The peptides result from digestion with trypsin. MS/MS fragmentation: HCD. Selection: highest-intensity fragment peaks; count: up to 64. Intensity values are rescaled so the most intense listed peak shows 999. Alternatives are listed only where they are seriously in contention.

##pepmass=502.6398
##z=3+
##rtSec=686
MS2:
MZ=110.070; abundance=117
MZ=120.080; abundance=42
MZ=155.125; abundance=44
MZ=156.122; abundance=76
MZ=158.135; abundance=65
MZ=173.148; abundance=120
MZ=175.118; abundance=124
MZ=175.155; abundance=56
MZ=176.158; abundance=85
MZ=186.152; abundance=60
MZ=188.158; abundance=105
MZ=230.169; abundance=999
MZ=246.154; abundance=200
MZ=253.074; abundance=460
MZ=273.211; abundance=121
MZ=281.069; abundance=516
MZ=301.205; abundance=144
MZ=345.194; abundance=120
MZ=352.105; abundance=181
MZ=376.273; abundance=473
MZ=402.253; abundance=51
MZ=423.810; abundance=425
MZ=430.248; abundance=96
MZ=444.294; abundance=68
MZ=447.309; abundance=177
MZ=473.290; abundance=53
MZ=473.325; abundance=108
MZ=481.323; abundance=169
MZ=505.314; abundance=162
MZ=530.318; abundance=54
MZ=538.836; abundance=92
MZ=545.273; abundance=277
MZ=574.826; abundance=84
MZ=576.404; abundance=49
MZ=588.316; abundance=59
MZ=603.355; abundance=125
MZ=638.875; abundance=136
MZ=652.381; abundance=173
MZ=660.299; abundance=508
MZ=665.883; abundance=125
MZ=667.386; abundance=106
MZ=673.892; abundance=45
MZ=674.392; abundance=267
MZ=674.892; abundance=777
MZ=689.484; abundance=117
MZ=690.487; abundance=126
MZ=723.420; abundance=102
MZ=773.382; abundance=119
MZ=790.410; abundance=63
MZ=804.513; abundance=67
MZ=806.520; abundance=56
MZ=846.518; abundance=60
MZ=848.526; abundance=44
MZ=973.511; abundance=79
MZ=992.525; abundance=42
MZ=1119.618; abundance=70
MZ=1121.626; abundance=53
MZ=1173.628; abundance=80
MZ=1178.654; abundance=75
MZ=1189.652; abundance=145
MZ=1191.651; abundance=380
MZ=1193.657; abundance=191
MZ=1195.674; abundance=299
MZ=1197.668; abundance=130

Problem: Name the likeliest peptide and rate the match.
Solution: [TMT6plex]-AEDDLK[TMT6plex]K[TMT6plex] [secure]

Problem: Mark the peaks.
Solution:
ion	m/z
tag ion	230.169
a1	273.211
b1	301.205
y1	376.273
a2	402.253
y3^2	423.810
b2	430.248
y4^2	481.323
y5-17^2	530.318
y5^2	538.836
b3	545.273
y6^2	603.355
b4	660.299
b5	773.382

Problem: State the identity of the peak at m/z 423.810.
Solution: mz=423.810; ion=y3^2; description=the last 3 residues (LKK), charge 2+